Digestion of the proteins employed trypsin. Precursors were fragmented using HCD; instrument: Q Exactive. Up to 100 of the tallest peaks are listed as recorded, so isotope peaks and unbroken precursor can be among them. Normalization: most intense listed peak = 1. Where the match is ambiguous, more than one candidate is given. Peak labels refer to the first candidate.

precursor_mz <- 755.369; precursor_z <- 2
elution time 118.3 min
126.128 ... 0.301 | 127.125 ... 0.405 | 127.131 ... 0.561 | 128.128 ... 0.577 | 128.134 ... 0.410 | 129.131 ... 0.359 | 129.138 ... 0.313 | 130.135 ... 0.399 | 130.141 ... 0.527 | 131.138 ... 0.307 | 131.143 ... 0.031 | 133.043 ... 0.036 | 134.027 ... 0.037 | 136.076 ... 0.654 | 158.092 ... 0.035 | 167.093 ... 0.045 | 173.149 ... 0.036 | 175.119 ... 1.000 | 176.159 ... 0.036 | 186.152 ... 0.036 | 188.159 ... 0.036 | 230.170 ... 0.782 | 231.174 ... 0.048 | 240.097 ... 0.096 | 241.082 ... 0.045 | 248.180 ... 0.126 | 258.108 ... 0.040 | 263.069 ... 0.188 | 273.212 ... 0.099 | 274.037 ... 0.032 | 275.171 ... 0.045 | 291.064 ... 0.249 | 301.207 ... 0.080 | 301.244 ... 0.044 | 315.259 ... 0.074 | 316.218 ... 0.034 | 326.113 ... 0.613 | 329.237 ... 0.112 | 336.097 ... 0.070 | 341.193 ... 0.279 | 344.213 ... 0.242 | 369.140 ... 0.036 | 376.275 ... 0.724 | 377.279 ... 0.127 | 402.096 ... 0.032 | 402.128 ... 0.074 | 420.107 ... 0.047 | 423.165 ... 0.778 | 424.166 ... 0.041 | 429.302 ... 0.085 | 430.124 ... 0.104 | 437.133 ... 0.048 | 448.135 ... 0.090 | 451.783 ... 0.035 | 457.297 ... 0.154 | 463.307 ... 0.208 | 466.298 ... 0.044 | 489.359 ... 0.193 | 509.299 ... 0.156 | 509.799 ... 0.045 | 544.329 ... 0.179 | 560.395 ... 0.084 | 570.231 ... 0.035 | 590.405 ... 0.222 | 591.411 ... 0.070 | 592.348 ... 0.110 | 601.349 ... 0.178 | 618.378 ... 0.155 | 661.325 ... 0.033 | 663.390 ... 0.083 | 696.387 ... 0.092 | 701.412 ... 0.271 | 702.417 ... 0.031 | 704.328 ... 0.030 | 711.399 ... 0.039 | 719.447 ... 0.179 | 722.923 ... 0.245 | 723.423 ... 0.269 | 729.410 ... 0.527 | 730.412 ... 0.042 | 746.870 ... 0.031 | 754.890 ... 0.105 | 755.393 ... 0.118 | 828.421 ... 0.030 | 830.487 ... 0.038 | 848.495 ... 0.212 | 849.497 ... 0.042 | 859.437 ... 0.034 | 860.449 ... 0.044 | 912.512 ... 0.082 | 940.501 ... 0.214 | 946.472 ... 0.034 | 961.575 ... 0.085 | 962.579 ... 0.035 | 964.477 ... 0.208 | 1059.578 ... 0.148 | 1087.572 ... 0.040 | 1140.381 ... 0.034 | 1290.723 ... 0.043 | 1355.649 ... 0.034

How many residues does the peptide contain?
A total of 11 residues.

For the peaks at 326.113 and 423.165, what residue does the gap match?
Observed 97.052, residue mass 97.053, matched to proline (P).

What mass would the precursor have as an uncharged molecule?
It comes to 1508.723 Da, via (m/z − 1.00728) × 2.

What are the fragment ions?
175.119 = y1 +R, 326.113 = y2 +C(triox), 423.165 = y3 +P, 570.231 = y4 +F, 344.213 = b1 +(tmt)-N, 457.297 = b2 +L, 544.329 = b3 +S, 601.349 = b4 +G, 729.410 = b5 +Q, 940.501 = b7 +PN, 1087.572 = b8 +F, 158.092 = y1-NH3, 711.399 = b5-H2O, 316.218 = a1, 429.302 = a2, 701.412 = a5, 912.512 = a7, 1059.578 = a8, 230.170 = cleaved tag, 126.128 = tag reporter, 127.125 = tag reporter, 127.131 = tag reporter, 128.128 = tag reporter, 128.134 = tag reporter, 129.131 = tag reporter, 129.138 = tag reporter, 130.135 = tag reporter, 130.141 = tag reporter, 131.138 = tag reporter, 131.143 = tag reporter, 231.174 = cleaved tag isotope, 424.166 = y3 isotope, 702.417 = a5 isotope, 730.412 = b5 isotope

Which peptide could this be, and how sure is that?
- (tmt)-NLSGQPNFPC(triox)R	0.90

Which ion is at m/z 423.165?
Ion: y3. m/z: 423.165. Corresponds to the last 3 residues (PCR), charge 1+.

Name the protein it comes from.
Transmembrane 9 superfamily member 3 (TM9SF3, Q9HD45), residues 419 to 429.

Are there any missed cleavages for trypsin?
No, none.